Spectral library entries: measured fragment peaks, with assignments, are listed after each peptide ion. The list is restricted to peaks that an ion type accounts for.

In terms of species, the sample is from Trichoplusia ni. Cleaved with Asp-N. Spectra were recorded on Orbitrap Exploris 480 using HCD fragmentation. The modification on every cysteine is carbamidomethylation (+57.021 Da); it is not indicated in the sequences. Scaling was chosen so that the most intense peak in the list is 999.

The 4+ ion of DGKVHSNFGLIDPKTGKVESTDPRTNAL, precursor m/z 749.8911
  120.0810 = 62 = imm F
  132.1020 = 63 = y1
  226.1553 = 92 = int PK
  283.1408 = 71 = b3-18
  382.2097 = 72 = b4-18
  400.2204 = 105 = b4
  471.7255 = 82 = b9^2+
  519.2643 = 42 = b5-18
  528.2698 = 118 = b10^2+
  537.2795 = 73 = b5
  571.9759 = 177 = y16^3+
  642.3235 = 81 = b12^2+
  671.3842 = 999 = y6
  744.8903 = 51 = y14^2+
  745.3869 = 98 = prec-18^4+
  745.6399 = 72 = prec-17^4+
  776.0640 = 103 = b22^3+
  776.3965 = 177 = b22^3+ M+1
  786.4157 = 46 = y7
  808.9362 = 61 = y15^2+
  857.4592 = 231 = y16^2+
  860.4484 = 42 = b24^3+
  866.4419 = 51 = y24^3+
  887.4539 = 44 = y8
  914.9756 = 53 = y17^2+
  915.4769 = 67 = y17^2+ M+1
  942.4424 = 57 = b9
  974.4882 = 145 = y9
  1055.5280 = 116 = b10
  1103.5385 = 111 = y10
  1168.6188 = 68 = b11
  1202.5917 = 57 = y11
  1283.6368 = 195 = b12
Match confidence: 0.99

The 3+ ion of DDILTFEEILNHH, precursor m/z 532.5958
  120.0810 = 762 = imm F
  156.0770 = 999 = y1
  203.0665 = 527 = a2
  231.0611 = 591 = b2
  275.1254 = 728 = y2-18
  293.1364 = 493 = y2
  344.1451 = 398 = b3
  365.1938 = 127 = int LNH
  378.1661 = 109 = int TFE
  406.1615 = 115 = int FEE
  407.1786 = 399 = y3
  437.2120 = 92 = y7-18^2+
  446.2198 = 96 = y7^2+
  519.7546 = 228 = y8^2+
  520.2628 = 540 = y4
  570.2789 = 197 = y9^2+
  633.3470 = 428 = y5
  762.3896 = 506 = y6
  873.4213 = 153 = y7-18
  891.4272 = 453 = y7
  1038.5067 = 253 = y8
  1139.5510 = 195 = y9
Match confidence: 0.99